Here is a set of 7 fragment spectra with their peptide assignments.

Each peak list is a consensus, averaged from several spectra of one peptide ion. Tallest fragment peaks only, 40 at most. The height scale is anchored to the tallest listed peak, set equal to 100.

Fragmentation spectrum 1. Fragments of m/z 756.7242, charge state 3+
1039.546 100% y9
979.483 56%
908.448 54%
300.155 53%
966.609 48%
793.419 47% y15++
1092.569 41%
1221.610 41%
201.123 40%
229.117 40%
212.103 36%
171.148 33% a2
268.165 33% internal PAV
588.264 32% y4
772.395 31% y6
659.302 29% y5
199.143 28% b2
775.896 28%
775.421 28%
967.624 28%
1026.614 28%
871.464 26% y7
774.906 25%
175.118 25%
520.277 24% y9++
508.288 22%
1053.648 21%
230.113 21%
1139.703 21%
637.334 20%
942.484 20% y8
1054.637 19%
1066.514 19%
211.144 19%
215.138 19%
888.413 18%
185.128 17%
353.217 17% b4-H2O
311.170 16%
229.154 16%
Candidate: VVTAPTNGAC[Dioxidation]GIIPAVLAYYDK
Probability correct: 0.90
Backbone bonds with an ion: 8 of 21
Stretches of unproven order: T3-N7, G8-I13, Y19-K22

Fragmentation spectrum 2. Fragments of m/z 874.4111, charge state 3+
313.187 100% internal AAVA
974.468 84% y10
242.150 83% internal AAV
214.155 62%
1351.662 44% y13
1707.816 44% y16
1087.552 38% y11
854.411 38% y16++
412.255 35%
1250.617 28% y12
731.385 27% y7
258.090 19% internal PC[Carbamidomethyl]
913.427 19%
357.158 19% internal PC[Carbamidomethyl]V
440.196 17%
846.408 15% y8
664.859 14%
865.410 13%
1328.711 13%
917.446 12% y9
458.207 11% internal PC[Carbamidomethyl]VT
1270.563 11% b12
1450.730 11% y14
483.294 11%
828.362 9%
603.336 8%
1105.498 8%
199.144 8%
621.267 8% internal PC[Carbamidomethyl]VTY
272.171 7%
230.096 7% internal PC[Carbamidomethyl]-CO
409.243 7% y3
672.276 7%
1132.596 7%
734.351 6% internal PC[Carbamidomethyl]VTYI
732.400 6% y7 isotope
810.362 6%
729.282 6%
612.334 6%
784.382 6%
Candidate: [Carboxymethyl]-IAAVAEDGEPC[Carbamidomethyl]VTYIGADGAGHYVK
Probability correct: 0.90
Backbone bonds with an ion: 10 of 24
Stretches of unproven order: I1-E9, P10-C11, G19-H22, Y23-K25

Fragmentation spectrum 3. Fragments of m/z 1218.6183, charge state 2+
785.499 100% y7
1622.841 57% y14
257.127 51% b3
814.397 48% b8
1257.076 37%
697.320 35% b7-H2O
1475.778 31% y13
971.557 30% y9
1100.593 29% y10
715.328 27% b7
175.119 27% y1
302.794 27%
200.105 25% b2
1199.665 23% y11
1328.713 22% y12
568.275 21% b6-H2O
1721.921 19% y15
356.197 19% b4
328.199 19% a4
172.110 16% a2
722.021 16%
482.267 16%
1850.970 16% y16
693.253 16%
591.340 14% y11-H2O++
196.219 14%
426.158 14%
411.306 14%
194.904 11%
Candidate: [Carbamidomethyl]-AAGVETEVFFEVEADPTLSIVR
Probability correct: 0.99
Backbone bonds with an ion: 13 of 21
Stretches of unproven order: A1-A2, E5-T6, A14-D15, P16-V21

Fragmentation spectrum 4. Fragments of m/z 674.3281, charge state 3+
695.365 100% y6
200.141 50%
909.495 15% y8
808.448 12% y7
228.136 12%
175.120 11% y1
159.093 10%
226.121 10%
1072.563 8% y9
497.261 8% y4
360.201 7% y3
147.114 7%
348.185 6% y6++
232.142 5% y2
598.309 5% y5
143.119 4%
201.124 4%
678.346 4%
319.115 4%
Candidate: [Biotin]-NIFGYQYTIPTHQGR
Probability correct: 0.99
Backbone bonds with an ion: 9 of 14
Stretches of unproven order: N1-Q6

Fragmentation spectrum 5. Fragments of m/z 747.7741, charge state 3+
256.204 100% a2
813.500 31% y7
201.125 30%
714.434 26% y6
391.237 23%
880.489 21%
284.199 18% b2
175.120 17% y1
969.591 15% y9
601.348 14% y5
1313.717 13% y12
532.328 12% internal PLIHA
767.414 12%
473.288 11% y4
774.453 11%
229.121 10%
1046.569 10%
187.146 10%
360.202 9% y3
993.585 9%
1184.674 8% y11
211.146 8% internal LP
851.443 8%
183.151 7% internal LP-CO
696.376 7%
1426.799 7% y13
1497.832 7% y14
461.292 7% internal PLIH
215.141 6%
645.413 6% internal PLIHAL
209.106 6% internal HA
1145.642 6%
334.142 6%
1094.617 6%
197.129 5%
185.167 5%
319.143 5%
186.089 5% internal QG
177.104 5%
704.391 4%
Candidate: [Carbamidomethyl]-LLPLIHALESQGVVIQLANR
Probability correct: 0.98
Backbone bonds with an ion: 12 of 19
Stretches of unproven order: L1-L2, P3-H6, S10-Q11, G12-V13, A18-N19

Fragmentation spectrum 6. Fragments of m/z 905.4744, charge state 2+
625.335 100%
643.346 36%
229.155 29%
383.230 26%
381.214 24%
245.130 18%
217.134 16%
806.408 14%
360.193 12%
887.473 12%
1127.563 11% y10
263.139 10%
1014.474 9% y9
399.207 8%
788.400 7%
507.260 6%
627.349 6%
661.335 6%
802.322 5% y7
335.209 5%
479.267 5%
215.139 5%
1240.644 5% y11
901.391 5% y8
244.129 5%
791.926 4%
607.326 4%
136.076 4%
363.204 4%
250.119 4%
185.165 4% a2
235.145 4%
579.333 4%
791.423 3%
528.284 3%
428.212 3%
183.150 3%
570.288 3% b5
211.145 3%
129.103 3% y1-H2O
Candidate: VLNNEIILVTC[Carbamidomethyl]GSAF[Dioxidation]K
Probability correct: 0.90
Backbone bonds with an ion: 5 of 15
Stretches of unproven order: V1-E5, T10-K16

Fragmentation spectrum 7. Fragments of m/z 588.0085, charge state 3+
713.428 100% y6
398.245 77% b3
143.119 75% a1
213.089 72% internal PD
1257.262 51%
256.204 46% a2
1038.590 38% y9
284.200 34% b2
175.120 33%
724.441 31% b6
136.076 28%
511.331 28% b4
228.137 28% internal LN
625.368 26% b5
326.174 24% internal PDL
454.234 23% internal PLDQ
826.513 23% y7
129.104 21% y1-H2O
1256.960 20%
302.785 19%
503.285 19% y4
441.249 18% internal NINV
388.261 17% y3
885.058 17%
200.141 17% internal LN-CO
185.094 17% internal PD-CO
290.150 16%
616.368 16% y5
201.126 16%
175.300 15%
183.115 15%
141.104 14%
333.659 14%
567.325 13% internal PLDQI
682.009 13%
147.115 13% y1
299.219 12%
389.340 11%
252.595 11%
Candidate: [Carbamidomethyl]-ILNINVPDLPLDQIK
Probability correct: 0.99
Backbone bonds with an ion: 11 of 14
Stretches of unproven order: I1-L2, P7-D8, Q13-I14

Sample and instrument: The analysed material came from Escherichia coli. Fragmented using HCD.